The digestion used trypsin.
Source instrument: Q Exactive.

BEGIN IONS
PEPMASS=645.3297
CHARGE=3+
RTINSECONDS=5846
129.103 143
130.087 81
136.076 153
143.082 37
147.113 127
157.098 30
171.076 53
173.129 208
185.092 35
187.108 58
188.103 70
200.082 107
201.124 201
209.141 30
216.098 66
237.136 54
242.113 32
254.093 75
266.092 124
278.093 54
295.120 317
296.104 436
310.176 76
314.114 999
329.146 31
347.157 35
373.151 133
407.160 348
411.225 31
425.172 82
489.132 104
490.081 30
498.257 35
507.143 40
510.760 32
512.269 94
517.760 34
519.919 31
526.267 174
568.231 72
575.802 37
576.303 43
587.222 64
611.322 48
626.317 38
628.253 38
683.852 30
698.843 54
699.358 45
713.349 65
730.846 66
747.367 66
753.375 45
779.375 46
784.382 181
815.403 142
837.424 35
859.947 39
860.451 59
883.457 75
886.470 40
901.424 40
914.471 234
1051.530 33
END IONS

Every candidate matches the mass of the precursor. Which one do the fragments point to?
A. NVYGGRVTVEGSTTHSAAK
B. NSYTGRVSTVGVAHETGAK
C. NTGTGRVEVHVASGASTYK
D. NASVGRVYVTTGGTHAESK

C fits best.

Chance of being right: 99%
Peak annotations: 147.113 [y1] | 310.176 [y2] | 411.225 [y3] | 498.257 [y4] | 626.317 [y6] | 713.349 [y7] | 784.382 [y8] | 883.457 [y9] | 510.760 [y10^2+] | 859.947 [y17^2+] | 216.098 [b2] | 815.403 [b8] | 914.471 [b9] | 1051.530 [b10] | 526.267 [b10^2+] | 575.802 [b11^2+] | 611.322 [b12^2+] | 129.103 [y1-H2O] | 130.087 [y1-NH3] | 517.760 [b10-NH3^2+] | 753.375 [b16-H2O^2+] | 188.103 [a2] | 886.470 [a9] | 136.076 [imm. Y] | 576.303 [b11^2+ M+1] | 860.451 [y17^2+ M+1]